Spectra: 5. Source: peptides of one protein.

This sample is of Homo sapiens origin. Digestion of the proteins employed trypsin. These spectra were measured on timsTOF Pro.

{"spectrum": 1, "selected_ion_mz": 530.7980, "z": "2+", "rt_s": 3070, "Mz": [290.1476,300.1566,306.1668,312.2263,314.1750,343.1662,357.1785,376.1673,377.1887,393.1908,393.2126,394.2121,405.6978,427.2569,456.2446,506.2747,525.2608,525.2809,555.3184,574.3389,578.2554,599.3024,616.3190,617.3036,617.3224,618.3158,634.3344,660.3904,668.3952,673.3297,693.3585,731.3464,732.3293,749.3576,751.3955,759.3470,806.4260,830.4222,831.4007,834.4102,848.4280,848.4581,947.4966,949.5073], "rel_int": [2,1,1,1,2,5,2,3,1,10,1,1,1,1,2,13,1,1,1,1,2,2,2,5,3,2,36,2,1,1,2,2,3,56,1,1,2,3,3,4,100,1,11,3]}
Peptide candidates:
1. LVVDQLSMR 99%
Fragment assignments: y3 = 393.19, y4 = 506.27, y5 = 634.33, y6 = 749.36, y7 = 848.43, y8 = 947.50, b3 = 312.23, b4 = 427.26, b5 = 555.32, b6 = 668.40, y3-NH3 = 376.17, y5-H2O = 616.32, y5-NH3 = 617.30, y6-H2O = 731.35, y6-NH3 = 732.33, y7-H2O = 830.42, y7-NH3 = 831.40, int(DQL) = 357.18, int(VDQL) = 456.24

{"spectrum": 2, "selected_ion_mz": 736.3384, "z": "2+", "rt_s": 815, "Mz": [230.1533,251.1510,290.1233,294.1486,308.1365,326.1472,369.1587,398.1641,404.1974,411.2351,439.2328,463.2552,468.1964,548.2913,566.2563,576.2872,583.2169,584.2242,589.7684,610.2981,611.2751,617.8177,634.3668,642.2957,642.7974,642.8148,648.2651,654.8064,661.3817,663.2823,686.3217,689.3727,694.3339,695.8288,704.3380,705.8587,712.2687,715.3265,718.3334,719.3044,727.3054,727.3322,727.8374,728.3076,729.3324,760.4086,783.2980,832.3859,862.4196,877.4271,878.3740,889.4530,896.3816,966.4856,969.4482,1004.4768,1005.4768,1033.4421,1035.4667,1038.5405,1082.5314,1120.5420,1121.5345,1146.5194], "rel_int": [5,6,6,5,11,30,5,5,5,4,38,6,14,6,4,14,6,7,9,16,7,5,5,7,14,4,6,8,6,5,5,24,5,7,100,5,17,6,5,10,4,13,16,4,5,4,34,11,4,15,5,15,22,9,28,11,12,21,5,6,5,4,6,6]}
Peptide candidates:
1. STHLHLAEDC[+71.0371]M[+15.9949]K 99%
Fragment assignments: y2 = 294.15, y3 = 468.20, y4 = 583.22, y5 = 712.27, y6 = 783.30, y7 = 896.38, y8 = 1033.44, y9 = 1146.52, y10^2+ = 642.30, b3 = 326.15, b4 = 439.23, b5 = 576.29, b6 = 689.37, b7 = 760.41, b8 = 889.45, b9 = 1004.48, b10^2+ = 589.77, b11^2+ = 663.28, y3-CH4SO = 404.20, y5-CH4SO = 648.27, y6-CH4SO = 719.30, y7-CH4SO = 832.39, y7-H2O = 878.37, y8-CH4SO = 969.45, y9-CH4SO = 1082.53, y10-CH4SO^2+ = 610.30, b3-H2O = 308.14, a4 = 411.24, a5 = 548.29, a6 = 661.38, prec-CH4SO^2+ = 704.34, prec-H2O^2+ = 727.33, int(HL) = 251.15, prec-H2O^2+ iso1 = 727.84, b9 iso1 = 1005.48

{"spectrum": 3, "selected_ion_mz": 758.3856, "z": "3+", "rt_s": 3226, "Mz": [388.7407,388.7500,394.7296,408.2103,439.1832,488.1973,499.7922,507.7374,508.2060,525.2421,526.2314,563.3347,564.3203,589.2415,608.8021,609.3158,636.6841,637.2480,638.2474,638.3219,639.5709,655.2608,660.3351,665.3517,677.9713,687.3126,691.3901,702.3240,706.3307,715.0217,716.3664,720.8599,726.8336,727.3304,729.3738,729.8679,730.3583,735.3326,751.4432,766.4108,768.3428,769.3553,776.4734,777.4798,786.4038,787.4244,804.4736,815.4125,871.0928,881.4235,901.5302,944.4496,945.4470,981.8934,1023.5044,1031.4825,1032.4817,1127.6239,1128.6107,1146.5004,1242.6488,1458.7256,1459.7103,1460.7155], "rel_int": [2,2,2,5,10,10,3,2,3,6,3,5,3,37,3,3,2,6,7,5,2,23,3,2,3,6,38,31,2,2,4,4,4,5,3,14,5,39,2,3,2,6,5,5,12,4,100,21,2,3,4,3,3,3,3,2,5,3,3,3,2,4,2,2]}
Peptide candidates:
1. LIQHAQIPPEDSEIITNM[+15.9949]AH 95%
Fragment assignments: y4 = 488.20, y5 = 589.24, y6 = 702.32, y7 = 815.41, y7^2+ = 408.21, y8 = 944.45, y9 = 1031.48, y10 = 1146.50, y13^2+ = 735.33, b5 = 563.33, b6 = 691.39, b7 = 804.47, b8 = 901.53, b9^2+ = 499.79, b10 = 1127.62, b10^2+ = 564.32, b11 = 1242.65, b12^2+ = 665.35, b13 = 1458.73, b13^2+ = 729.87, b14^2+ = 786.40, y5-CH4SO = 525.24, y9-NH3^2+ = 507.74, y13-NH3^2+ = 726.83, b13-H2O^2+ = 720.86, int(PPED) = 439.18, int(PPEDSE) = 655.26, y13-NH3^2+ iso1 = 727.33, y8 iso1 = 945.45

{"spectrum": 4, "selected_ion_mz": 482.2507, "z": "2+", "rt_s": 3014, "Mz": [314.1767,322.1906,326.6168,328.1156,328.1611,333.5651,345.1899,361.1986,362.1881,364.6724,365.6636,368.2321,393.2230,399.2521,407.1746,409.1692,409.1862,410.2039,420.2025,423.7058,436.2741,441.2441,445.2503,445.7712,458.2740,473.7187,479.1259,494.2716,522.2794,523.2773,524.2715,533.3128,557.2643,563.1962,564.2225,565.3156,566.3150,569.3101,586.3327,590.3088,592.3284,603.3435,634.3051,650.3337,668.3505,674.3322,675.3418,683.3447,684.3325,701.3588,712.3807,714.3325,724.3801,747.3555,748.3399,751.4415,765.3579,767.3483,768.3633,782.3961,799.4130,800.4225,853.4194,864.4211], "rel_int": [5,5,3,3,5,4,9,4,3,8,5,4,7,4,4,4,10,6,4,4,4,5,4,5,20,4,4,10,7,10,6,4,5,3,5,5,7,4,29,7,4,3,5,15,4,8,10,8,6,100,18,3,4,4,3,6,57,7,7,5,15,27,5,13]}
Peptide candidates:
1. VVDQLSM[+15.9949]R 99%
Fragment assignments: y3 = 409.19, y4 = 522.28, y5 = 650.33, y6 = 765.36, y7 = 864.42, b3 = 314.18, y3-CH4SO = 345.19, y4-CH4SO = 458.27, y5-CH4SO = 586.33, y6-CH4SO = 701.36, y6-H2O = 747.36, y6-NH3 = 748.34, y7-H2O^2+ = 423.71

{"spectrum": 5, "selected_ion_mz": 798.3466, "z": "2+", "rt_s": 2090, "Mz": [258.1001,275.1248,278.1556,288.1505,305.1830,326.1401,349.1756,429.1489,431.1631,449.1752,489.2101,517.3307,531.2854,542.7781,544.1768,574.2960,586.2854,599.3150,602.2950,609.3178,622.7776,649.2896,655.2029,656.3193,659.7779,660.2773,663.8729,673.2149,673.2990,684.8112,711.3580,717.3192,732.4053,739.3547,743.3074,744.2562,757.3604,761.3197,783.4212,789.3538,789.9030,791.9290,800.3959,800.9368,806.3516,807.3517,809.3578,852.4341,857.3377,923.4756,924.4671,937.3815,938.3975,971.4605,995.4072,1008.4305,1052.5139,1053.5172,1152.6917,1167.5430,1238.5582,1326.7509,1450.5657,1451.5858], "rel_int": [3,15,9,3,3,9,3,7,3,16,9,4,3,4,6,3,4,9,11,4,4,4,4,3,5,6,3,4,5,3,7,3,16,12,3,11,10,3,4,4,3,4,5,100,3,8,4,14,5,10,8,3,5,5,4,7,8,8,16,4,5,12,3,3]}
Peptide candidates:
1. YSTHLHLAEDC[+47.9847]MK 90%
Fragment assignments: y2 = 278.16, y3 = 429.15, y4 = 544.18, y5 = 673.21, y6 = 744.26, y7 = 857.34, y10^2+ = 622.78, y11^2+ = 673.30, b4 = 489.21, b5 = 602.30, b6 = 739.35, b7 = 852.43, b8 = 923.48, b9 = 1052.51, b10 = 1167.54, b11^2+ = 659.78, y5-H2O = 655.20, a5 = 574.30, a6 = 711.36, prec-H2O^2+ = 789.35, b11^2+ iso1 = 660.28, b9 iso1 = 1053.52

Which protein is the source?
Syntaxin-binding protein 1 (STXBP1, P61764).

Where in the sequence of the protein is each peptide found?
LVVDQLSMR (31-39), VVDQLSMR (32-39), YSTHLHLAEDCMK (344-356), STHLHLAEDCMK (345-356), LIQHAQIPPEDSEIITNMAH (426-445).

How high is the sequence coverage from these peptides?
Coverage: 42 of 594 residues, 7%.